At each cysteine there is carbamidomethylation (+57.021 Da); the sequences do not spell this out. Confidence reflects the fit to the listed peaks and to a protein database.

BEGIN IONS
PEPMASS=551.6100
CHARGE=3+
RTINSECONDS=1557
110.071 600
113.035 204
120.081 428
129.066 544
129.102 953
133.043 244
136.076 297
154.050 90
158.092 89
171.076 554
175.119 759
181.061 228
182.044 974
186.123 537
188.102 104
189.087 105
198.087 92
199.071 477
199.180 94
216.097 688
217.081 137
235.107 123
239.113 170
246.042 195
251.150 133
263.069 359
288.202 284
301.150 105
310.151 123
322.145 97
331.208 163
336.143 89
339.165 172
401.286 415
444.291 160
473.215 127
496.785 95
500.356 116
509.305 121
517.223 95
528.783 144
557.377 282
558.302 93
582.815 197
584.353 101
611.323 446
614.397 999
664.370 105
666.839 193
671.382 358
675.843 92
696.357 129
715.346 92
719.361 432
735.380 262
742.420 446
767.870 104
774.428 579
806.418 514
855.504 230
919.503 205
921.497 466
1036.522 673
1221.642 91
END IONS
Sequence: TNSEGKDFCGGVIIR (prob. 0.90)
Modifications: only the fixed ones
Mass error: +5.7 ppm
Matched intensity: 49%
From protein: Vitamin K-dependent protein Z (PROZ, P22891)
Organism: Homo sapiens
Peak identities:
y6 614.397
y1 175.119
b2 216.097
y9 1036.522
y7 774.428
int. GK 186.123
b2-NH3 199.071
y8 921.497
y11++ 611.323
y13++ 719.361
Imm-F 120.081
y3 401.286
y2 288.202
y5 557.377
Imm-C(cam) 133.043
y10++ 582.815
y12-H2O++ 666.839
int. SE 217.081
y4 500.356
int. GKD 301.150
int. SE-CO 189.087
y14-NH3++ 767.870
a2 188.102
b2-H2O 198.087
y12++ 675.843
y11 1221.642
y1-NH3 158.092

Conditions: Sample origin: Homo sapiens. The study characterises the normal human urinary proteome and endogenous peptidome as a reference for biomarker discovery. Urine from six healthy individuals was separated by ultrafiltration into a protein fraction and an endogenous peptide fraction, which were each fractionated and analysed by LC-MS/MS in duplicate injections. The sample: material: urine; clinical group: healthy; extract: protein fraction (ultrafiltration retentate, digested); fraction: fraction 6; method: LC-MS/MS, Q Exactive. The method of fragmentation was HCD.